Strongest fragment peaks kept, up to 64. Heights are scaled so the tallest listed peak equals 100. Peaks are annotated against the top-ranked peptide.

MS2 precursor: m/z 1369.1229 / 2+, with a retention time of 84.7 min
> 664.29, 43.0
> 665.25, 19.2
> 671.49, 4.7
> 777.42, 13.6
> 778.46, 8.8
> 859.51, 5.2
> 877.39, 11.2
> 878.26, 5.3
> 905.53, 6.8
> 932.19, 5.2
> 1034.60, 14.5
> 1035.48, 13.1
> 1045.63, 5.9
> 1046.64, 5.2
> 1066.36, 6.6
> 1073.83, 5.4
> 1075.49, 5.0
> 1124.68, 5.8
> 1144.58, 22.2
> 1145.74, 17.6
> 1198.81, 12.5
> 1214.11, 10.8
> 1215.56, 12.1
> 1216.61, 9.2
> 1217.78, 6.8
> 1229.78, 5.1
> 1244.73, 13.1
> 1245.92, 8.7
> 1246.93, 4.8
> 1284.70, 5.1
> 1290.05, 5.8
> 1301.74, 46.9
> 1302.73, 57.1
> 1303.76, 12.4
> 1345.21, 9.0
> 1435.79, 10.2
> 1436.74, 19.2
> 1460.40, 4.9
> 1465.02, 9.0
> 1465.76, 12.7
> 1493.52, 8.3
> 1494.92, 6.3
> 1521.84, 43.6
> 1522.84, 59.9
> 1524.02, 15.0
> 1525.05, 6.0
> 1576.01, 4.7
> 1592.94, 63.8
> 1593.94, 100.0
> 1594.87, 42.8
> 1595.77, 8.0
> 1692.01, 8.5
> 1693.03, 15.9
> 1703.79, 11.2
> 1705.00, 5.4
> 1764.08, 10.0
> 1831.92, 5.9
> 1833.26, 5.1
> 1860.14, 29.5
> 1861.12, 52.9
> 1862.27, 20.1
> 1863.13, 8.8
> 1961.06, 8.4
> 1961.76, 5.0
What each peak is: nothing assigned
Possible sequences: none found
Measured neutral mass: 2736.231 Da

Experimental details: The specimen is from Mus musculus. Proteins were cut into peptides with trypsin. MS2 spectra: CID, acquired on LTQ Orbitrap Elite. Fragment tolerance: 0.5 m/z.